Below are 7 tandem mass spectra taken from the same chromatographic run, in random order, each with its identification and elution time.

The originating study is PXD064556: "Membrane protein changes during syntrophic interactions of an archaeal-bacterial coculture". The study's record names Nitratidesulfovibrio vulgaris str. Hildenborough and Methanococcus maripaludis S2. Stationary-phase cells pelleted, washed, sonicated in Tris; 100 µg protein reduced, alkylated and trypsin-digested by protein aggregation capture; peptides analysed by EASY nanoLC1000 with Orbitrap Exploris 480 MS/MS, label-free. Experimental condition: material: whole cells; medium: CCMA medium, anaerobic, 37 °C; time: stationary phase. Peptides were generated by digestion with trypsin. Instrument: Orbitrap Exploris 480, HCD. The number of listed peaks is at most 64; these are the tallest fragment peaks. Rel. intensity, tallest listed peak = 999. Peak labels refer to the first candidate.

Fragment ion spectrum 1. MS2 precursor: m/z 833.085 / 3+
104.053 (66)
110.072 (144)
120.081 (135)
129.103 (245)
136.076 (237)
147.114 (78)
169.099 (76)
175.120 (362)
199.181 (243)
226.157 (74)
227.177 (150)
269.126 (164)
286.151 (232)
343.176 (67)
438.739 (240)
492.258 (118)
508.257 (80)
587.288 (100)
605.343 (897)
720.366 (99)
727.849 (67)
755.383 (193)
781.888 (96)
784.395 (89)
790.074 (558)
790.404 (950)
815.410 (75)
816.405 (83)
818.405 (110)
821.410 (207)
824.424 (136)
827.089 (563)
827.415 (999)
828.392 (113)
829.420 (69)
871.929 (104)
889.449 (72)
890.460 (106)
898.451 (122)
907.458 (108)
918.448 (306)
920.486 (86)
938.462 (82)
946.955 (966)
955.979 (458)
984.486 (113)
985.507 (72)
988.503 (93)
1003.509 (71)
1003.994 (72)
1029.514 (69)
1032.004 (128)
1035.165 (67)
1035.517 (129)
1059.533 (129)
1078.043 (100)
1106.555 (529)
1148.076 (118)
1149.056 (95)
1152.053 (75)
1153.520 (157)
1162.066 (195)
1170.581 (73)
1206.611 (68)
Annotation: 827.415 [p-NH3+++]; 946.955 [b(17)++]; 790.404 [y(14)++]; 605.343 [y(5)]; 827.089 [p-H2O+++]; 790.074 [y(21)+++]; 1106.555 [y(20)++]; 955.979 [y(17)++]; 175.120 [y(1)]; 918.448 [b(8)]; 438.739 [y(7)++]; 136.076 [Y immonium]; 286.151 [b(2)]; 1162.066 [b(21)++]; 755.383 [b(7)]; 269.126 [b(2)-NH3]; 120.081 [F immonium]; 1059.533 [y(9)-NH3]; 1032.004 [b(19)++]; 898.451 [y(16)-H2O++]; 492.258 [y(4)]; 907.458 [y(16)++]; 890.460 [a(8)]; 871.929 [y(15)++]; 1078.043 [y(19)++]; 587.288 [b(5)]; 720.366 [y(6)]; 781.888 [y(14)-NH3++]; 988.503 [y(8)-NH3]; 508.257 [b(9)++]; 169.099 [internal PA]; 889.449 [b(16)++]; 1003.509 [b(18)++]; 1029.514 [y(18)++]; 1206.611 [y(10)-NH3]; 343.176 [b(3)]
Rank 1: ERGPFPAYPASTFAERDLGPYR (high, 99%)
tR = 29.0 min

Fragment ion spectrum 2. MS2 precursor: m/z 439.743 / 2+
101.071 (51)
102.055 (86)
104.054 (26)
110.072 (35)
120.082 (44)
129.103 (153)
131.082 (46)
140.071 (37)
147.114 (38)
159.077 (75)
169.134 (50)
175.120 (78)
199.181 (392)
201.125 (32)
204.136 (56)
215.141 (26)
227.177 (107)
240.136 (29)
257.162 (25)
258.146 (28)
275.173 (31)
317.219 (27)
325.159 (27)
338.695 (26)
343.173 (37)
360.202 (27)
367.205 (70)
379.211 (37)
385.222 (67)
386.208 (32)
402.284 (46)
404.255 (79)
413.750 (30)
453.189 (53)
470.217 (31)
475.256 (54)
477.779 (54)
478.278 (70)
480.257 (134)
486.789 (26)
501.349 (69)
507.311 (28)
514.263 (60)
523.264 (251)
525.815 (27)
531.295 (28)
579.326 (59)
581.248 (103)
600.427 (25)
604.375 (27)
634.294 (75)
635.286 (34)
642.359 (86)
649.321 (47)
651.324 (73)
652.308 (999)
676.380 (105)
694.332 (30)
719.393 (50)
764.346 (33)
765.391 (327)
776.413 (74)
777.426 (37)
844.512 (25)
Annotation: 652.308 [y(5)]; 199.181 [a(2)]; 765.391 [y(6)]; 523.264 [y(4)]; 227.177 [b(2)]; 102.055 [E immonium]; 175.120 [y(1)]; 634.294 [y(5)-H2O]; 343.173 [y(3)-NH3]; 635.286 [y(5)-NH3]; 360.202 [y(3)]
Rank 1: IIEYNAR (high, 99%)
Probably mixed in: TGDSISIGK (2+), giving 147.114 [y(1)]; 159.077 [b(2)]; 204.136 [y(2)]; 317.219 [y(3)]; 404.255 [y(4)]; 719.393 [y(7)]; 776.413 [y(8)]
tR = 13.5 min

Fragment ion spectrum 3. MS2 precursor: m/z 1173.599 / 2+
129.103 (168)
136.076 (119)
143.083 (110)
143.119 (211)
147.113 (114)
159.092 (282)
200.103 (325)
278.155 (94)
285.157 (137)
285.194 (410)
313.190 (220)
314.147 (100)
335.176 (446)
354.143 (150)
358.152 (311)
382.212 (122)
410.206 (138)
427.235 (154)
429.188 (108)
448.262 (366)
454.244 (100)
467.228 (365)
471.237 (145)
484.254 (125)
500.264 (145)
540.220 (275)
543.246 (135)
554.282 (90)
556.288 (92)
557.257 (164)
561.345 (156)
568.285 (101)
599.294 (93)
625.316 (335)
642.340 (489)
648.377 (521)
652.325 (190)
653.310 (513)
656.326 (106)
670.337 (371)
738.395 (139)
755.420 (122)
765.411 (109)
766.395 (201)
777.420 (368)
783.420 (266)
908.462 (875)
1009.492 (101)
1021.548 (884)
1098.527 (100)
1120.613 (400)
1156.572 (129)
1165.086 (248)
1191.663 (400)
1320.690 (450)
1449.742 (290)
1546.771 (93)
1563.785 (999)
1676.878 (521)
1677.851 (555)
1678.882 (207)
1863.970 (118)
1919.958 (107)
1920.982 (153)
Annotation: 1563.785 [y(14)]; 1021.548 [y(9)]; 908.462 [y(8)]; 1676.878 [y(15)]; 648.377 [y(6)]; 653.310 [b(7)-NH3]; 642.340 [a(7)]; 1320.690 [y(12)]; 335.176 [y(3)]; 285.194 [a(4)]; 1120.613 [y(10)]; 1191.663 [y(11)]; 670.337 [b(7)]; 777.420 [y(7)]; 448.262 [y(4)]; 467.228 [b(6)-NH3]; 200.103 [b(3)]; 358.152 [internal NGW]; 1449.742 [y(13)]; 159.092 [W immonium]; 783.420 [b(8)]; 1165.086 [p-NH3++]; 313.190 [b(4)]; 766.395 [b(8)-NH3]; 652.325 [b(7)-H2O]; 129.103 [y(1)-H2O]; 561.345 [y(5)]; 427.235 [b(5)]; 471.237 [internal INGW]; 410.206 [b(5)-NH3]; 285.157 [internal GIN]; 484.254 [b(6)]; 755.420 [a(8)]; 147.113 [y(1)]; 143.083 [b(2)]; 765.411 [b(8)-H2O]; 1919.958 [y(17)]; 1009.492 [b(10)-NH3]; 278.155 [y(2)]; 1546.771 [y(14)-NH3]
Rank 1: AAGINGWINEEAVIMESLLGMK (high, 99%)
tR = 56.4 min

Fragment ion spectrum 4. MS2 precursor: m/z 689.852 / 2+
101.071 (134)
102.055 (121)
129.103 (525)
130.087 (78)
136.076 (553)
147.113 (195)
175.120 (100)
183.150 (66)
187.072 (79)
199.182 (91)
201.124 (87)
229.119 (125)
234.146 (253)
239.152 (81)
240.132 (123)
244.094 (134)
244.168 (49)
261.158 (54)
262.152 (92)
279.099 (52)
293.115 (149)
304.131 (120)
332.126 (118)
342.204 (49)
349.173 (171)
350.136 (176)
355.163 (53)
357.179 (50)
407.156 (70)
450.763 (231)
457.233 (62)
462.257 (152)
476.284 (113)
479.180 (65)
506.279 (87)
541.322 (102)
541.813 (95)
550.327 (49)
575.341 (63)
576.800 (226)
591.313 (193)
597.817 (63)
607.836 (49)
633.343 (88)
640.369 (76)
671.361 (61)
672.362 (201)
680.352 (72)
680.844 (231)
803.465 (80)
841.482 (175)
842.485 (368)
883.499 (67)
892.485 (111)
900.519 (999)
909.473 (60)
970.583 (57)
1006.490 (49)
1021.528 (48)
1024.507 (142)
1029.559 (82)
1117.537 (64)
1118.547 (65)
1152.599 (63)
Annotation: 900.519 [y(8)]; 136.076 [Y immonium]; 129.103 [y(1)-H2O]; 680.844 [p-H2O++]; 450.763 [y(8)++]; 147.113 [y(1)]; 591.313 [y(5)]; 350.136 [b(3)]; 293.115 [internal YE]; 102.055 [a(1)]; 332.126 [b(3)-H2O]; 476.284 [y(4)]; 506.279 [y(9)-H2O++]; 1029.559 [y(9)]; 803.465 [y(7)]; 187.072 [b(2)]; 130.087 [y(1)-NH3]; 640.369 [internal PLVDSK]; 883.499 [y(8)-NH3]; 1118.547 [b(10)]; 479.180 [b(4)]; 261.158 [y(2)]
Rank 1: EGYEPLVDSKNK (high, 99%)
tR = 14.5 min

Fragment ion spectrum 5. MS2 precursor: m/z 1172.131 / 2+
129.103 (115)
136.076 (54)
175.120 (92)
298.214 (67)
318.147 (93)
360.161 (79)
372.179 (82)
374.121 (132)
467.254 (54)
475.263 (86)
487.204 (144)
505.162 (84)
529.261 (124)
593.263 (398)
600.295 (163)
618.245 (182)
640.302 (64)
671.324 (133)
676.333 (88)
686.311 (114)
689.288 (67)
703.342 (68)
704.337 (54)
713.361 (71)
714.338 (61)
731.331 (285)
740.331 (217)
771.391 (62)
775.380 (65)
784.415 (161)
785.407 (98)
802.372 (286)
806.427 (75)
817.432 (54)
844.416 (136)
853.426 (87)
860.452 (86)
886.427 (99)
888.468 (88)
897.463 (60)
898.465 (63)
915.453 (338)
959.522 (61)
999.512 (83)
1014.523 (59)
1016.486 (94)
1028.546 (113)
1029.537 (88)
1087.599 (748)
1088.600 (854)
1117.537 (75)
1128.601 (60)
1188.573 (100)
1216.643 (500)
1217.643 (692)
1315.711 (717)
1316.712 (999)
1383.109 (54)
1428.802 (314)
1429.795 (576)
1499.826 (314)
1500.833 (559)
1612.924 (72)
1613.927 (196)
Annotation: 1316.712 [y(12) iso1]; 1088.600 [y(10) iso1]; 1087.599 [y(10)]; 1315.711 [y(12)]; 1217.643 [y(11) iso1]; 1500.833 [y(14) iso1]; 1216.643 [y(11)]; 915.453 [b(8)]; 1428.802 [y(13)]; 1499.826 [y(14)]; 731.331 [b(6)]; 618.245 [b(5)]; 487.204 [internal DEEL]; 844.416 [b(7)]; 374.121 [internal DEE]; 1028.546 [b(9)]; 175.120 [y(1)]; 475.263 [y(4)]; 505.162 [internal MDEE]; 372.179 [internal EEL]; 360.161 [b(3)]; 806.427 [y(7)]; 1612.924 [y(15)]; 298.214 [internal LLA]
Rank 1: LMDEELLAIVEPLASMLAQTR (high, 99%)
tR = 56.8 min

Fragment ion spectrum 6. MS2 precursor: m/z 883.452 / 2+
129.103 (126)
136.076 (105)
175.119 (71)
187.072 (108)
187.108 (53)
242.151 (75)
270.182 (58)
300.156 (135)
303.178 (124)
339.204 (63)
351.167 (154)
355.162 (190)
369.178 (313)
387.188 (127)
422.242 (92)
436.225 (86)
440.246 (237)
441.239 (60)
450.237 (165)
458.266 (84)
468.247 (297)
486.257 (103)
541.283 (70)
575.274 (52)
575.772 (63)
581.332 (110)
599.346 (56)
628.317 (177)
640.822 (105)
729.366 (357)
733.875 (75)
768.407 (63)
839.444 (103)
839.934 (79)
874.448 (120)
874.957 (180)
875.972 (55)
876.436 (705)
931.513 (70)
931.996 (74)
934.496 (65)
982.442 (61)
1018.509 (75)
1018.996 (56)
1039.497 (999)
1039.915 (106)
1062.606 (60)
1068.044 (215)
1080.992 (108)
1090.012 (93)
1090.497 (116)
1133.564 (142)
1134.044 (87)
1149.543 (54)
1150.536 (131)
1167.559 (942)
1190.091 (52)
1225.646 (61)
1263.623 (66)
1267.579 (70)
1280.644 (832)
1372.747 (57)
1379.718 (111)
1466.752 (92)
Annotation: 1039.497 [y(9)]; 1167.559 [y(10)]; 1280.644 [y(11)]; 876.436 [y(8)]; 729.366 [y(7)]; 369.178 [b(4)-H2O]; 468.247 [b(5)-H2O]; 874.957 [p-H2O++ iso1]; 628.317 [y(6)]; 300.156 [b(3)]; 1150.536 [y(10)-NH3]; 387.188 [b(4)]; 303.178 [y(3)]; 874.448 [p-H2O++]; 1379.718 [y(12)]; 581.332 [b(6)-H2O]; 187.072 [b(2)]; 640.822 [y(11)++]; 136.076 [Y immonium]; 486.257 [b(5)]; 1466.752 [y(13)]; 242.151 [internal LQ]; 733.875 [y(13)++]; 175.119 [y(1)]; 541.283 [y(5)]; 1263.623 [y(11)-NH3]; 575.772 [y(10)-NH3++]; 599.346 [b(6)]; 1149.543 [y(10)-H2O]; 187.108 [internal SV]; 575.274 [y(10)-H2O++]
Rank 1: EGLSVLQYFTSTHGAR (high, 99%)
tR = 36.5 min

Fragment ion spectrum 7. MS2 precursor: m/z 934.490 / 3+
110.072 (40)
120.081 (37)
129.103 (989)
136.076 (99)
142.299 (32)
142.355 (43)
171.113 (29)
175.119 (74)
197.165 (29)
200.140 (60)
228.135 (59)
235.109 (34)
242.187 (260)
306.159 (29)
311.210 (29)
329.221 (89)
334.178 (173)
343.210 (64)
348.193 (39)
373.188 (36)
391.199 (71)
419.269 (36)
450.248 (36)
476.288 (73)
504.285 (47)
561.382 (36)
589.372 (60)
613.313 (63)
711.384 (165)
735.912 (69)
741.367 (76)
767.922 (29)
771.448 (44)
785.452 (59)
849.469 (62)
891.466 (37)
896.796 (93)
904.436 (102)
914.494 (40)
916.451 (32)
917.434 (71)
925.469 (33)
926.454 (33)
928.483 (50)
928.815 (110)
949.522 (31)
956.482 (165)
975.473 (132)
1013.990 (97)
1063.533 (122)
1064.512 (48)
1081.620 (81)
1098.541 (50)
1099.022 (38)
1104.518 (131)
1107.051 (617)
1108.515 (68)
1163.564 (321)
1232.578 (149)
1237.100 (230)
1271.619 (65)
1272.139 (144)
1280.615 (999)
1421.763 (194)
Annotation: 1107.051 [y(18)++]; 242.187 [b(2)]; 956.482 [y(15)++]; 1232.578 [y(9)]; 1272.139 [y(21)-NH3++]; 975.473 [y(7)]; 1104.518 [y(8)]; 1063.533 [y(17)++]; 928.815 [p-NH3+++]; 904.436 [y(6)]; 136.076 [Y immonium]; 1013.990 [y(16)++]; 896.796 [y(22)+++]; 329.221 [b(3)]; 741.367 [y(5)]; 175.119 [y(1)]; 476.288 [b(4)]; 735.912 [b(13)++]; 1271.619 [y(21)-H2O++]; 613.313 [y(4)]; 849.469 [b(15)++]; 589.372 [b(5)]; 200.140 [internal VQ-CO]; 785.452 [b(14)++]; 228.135 [internal VQ]; 928.483 [p-H2O+++]; 1098.541 [y(18)-NH3++]; 348.193 [internal SFI]; 120.081 [F immonium]; 450.248 [y(3)]; 561.382 [a(5)]; 235.109 [internal SF]; 949.522 [b(17)++]; 311.210 [b(3)-H2O]
Rank 1: LKSFISVDRPVNNVQEAYQYFQR (high, 99%)
tR = 32.9 min